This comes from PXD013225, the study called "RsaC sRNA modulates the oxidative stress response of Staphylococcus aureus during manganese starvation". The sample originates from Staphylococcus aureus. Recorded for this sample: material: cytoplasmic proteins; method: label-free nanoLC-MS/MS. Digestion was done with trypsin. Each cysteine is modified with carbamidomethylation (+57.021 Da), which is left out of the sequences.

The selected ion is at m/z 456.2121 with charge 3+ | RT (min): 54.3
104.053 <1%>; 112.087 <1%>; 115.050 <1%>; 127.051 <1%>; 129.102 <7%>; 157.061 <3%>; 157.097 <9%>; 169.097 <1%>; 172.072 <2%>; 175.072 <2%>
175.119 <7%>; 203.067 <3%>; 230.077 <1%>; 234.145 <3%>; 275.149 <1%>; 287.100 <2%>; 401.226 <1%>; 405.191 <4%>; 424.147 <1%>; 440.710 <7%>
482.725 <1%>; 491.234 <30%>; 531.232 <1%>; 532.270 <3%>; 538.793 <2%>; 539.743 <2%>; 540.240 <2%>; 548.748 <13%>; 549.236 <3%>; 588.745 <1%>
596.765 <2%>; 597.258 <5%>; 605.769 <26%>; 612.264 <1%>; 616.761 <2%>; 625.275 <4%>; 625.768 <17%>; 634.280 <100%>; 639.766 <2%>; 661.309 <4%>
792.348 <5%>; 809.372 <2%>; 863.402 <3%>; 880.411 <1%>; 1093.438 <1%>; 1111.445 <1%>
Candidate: VGNDTAMEMSRR
Estimated probability: 99%
Runners-up: none in contention
Modifications: none
Formula: C52H91N19O20S2
Calculated mass: 1365.6129 Da
Error: +1.1 ppm
Backbone bonds with an ion: 8 of 11
Protein match: Cysteine synthase (cysK, P63870)
Protein positions: 245-256
Taxon: Staphylococcus aureus
Observed mass: 1365.614 Da
Residues whose order the peaks leave open: M7-E8, M9-R11
Annotation:
104.053 <1%> (immonium M); 112.087 <1%> (immonium R-NH3); 115.050 <1%> (none); 127.051 <1%> (none); 129.102 <7%> (a2); 157.061 <3%> (none); 157.097 <9%> (b2); 169.097 <1%> (none); 172.072 <2%> (int GN); 175.072 <2%> (none)
175.119 <7%> (y1); 203.067 <3%> (none); 230.077 <1%> (int ND); 234.145 <3%> (none); 275.149 <1%> (y4^2+); 287.100 <2%> (int GND); 401.226 <1%> (y3-NH3); 405.191 <4%> (y6^2+); 424.147 <1%> (none); 440.710 <7%> (y7^2+)
482.725 <1%> (y8-NH3^2+); 491.234 <30%> (y8^2+); 531.232 <1%> (none); 532.270 <3%> (y4-NH3); 538.793 <2%> (none); 539.743 <2%> (y9-H2O^2+); 540.240 <2%> (b6-H2O); 548.748 <13%> (y9^2+); 549.236 <3%> (none); 588.745 <1%> (none)
596.765 <2%> (b11^2+); 597.258 <5%> (y10-NH3^2+); 605.769 <26%> (y10^2+); 612.264 <1%> (none); 616.761 <2%> (none); 625.275 <4%> (y11-H2O^2+); 625.768 <17%> (y11-NH3^2+); 634.280 <100%> (y11^2+); 639.766 <2%> (none); 661.309 <4%> (y5-NH3)
792.348 <5%> (y6-NH3); 809.372 <2%> (y6); 863.402 <3%> (none); 880.411 <1%> (y7); 1093.438 <1%> (none); 1111.445 <1%> (none)